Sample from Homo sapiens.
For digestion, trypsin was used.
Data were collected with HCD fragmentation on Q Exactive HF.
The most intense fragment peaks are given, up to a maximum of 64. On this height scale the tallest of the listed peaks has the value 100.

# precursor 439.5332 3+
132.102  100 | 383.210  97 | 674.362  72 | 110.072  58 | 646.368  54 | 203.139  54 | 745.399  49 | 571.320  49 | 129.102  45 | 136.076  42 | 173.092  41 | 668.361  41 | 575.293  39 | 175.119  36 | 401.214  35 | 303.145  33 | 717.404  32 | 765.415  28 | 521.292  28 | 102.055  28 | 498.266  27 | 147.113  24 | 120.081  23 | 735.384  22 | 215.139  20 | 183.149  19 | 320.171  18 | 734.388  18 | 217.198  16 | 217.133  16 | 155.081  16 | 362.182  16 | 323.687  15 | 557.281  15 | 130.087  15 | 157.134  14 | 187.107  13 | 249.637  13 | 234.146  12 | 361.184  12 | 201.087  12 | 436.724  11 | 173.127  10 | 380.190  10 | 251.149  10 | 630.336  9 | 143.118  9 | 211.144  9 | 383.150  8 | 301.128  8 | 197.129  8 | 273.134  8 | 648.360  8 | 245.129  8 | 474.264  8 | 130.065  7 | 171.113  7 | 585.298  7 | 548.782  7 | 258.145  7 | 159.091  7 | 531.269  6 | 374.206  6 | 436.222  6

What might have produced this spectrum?
1) NMHWYSPPER (near certain)

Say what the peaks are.
* 110.072 = Imm-H
* 136.076 = Imm-Y
* 175.119 = y1
* 401.214 = y3
* 102.055 = Imm-E
* 498.266 = y4
* 249.637 = y4++
* 383.150 = b3
* 585.298 = y5
* 159.091 = Imm-W
Further peaks fit a co-eluting peptide: AEELHYPLGER/3 at m/z 438.55, with b2 201.087, y3 361.184, y4 474.264, y5 571.320, y6 734.388